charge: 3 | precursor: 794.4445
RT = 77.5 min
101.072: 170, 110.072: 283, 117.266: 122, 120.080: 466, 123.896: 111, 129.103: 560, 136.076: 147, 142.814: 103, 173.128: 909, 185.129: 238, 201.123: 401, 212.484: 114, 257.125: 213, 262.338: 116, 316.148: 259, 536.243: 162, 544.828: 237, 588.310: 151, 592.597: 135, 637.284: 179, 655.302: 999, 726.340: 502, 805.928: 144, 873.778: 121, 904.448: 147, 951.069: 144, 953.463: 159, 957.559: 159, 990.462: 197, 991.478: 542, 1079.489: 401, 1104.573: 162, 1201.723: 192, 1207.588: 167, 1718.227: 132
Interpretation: KRLETFLSLLVQNLAPAETHT (confidence 0.90)
Modifications: none
Share of listed intensity explained: 40%
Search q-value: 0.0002
Protein: Inositol polyphosphate 1-phosphatase (INPP1, P49441)
Position in protein: 379-399
Species: Homo sapiens
Measured neutral mass: 2380.312 Da
Order taken from the database: K1-L9, V11-Q12, N13-L14, P16-T19, H20-T21
Peaks accounted for:
655.302	y(6)
726.340	y(7)
120.080	immonium F
110.072	immonium H
544.828	b(9)++
257.125	y(2)
1201.723	b(10)
637.284	y(6)-H2O
101.072	immonium Q
536.243	internal PAETH
957.559	b(8)-H2O
953.463	y(9)

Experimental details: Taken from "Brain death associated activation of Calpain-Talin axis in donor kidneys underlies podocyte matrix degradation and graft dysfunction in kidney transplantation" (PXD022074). The sample was obtained from Homo sapiens. Sample conditions: run type: fraction series; material: kidney cortex biopsy, pooled; fraction: gel slice 15. Digestion: trypsin. Instrument for these spectra: Q Exactive HF.